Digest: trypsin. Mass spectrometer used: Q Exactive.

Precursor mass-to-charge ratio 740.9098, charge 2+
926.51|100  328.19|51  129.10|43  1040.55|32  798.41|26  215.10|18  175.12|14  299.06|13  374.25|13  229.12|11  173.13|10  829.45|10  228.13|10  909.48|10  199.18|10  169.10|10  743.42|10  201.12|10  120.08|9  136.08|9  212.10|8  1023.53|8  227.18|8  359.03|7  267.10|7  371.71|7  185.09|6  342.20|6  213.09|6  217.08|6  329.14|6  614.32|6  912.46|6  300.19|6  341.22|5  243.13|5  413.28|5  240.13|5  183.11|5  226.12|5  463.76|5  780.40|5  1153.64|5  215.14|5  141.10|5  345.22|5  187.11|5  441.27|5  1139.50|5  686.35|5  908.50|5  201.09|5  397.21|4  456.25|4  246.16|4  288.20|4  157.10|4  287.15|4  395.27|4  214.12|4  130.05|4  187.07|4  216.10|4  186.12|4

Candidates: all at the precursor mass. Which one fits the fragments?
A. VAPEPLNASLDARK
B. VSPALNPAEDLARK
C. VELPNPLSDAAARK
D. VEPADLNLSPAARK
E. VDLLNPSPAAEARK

Answer E: VDLLNPSPAAEARK.

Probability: 0.99
Identified fragments: y3+ +ARK at 374.25, y7++ at 371.71, y8+ +S at 829.45, y9+ +P at 926.51, y9++ at 463.76, y10+ +N at 1040.55, y11+ +L at 1153.64, b2+ +VD at 215.10, b3+ +L at 328.19, b4+ +L at 441.27, y1-H2O+ at 129.10, y9-H2O+ at 908.50, y9-NH3+ at 909.48, y10-NH3+ at 1023.53, a2+ at 187.11, a3+ at 300.19, a4+ at 413.28, internal PA-CO at 141.10, internal PS-CO at 157.10, internal PA at 169.10, internal PS at 185.09, internal LL-CO at 199.18, internal AE at 201.09, internal DL-CO at 201.12, internal NP at 212.10, internal LL at 227.18, internal LN at 228.13, internal DL at 229.12, internal PAA at 240.13, internal LLN at 341.22, internal DLL at 342.20, internal DLLN at 456.25